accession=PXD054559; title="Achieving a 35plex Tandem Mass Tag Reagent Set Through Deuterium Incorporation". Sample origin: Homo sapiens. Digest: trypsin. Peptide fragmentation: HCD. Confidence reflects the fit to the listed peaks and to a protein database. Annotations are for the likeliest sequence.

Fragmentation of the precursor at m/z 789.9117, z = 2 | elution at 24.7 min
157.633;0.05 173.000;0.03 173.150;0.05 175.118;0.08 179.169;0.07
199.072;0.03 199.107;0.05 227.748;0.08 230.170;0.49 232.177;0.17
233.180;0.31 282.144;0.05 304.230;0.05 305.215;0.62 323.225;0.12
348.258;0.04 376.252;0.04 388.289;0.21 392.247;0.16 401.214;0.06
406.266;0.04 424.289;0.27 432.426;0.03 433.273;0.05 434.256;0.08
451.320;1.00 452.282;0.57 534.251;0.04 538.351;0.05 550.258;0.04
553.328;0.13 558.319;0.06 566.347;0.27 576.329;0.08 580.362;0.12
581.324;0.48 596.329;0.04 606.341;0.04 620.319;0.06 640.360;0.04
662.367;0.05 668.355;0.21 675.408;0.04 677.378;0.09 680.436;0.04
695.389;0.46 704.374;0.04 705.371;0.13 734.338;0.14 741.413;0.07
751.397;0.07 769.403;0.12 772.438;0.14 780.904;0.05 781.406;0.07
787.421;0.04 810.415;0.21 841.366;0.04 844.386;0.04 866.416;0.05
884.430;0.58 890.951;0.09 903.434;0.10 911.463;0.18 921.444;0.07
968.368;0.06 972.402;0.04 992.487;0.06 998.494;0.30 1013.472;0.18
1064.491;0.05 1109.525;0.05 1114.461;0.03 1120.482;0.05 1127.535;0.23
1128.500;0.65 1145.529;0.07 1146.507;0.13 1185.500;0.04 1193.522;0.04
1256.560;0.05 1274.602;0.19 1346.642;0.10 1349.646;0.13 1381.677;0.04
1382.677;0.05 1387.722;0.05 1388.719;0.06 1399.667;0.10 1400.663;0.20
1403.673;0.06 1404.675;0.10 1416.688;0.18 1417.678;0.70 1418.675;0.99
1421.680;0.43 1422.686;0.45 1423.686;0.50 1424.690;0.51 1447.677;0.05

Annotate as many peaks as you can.
305.22 is whole tag; 424.29 is a1+; 451.32 is y1+; 452.28 is b1+; 553.33 is a2+; 566.35 is y2+; 581.32 is b2+; 640.36 is a3+; 668.36 is b3+; 677.38 is y3-H2O+; 695.39 is y3+; 741.41 is a4+; 751.40 is b4-H2O+; 769.40 is b4+; 780.90 is parent-H2O++; 781.41 is parent-H2O++ isotope; 810.42 is y4+; 866.42 is b5-H2O+; 884.43 is b5+; 911.46 is y5+; 998.49 is y6+; 1013.47 is b6+; 1109.53 is y7-H2O+; 1127.54 is y7+; 1128.50 is b7+

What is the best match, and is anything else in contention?
[TMTpro]-FESTDEDK[TMTpro], firm, 99%

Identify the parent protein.
Chaperone Ric-8B (RIC8B, Q9NVN3), residues 35 to 42.

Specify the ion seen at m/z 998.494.
The peak at m/z 998.494 comes from y6+, that is, the last 6 residues (STDEDK), charge 1+.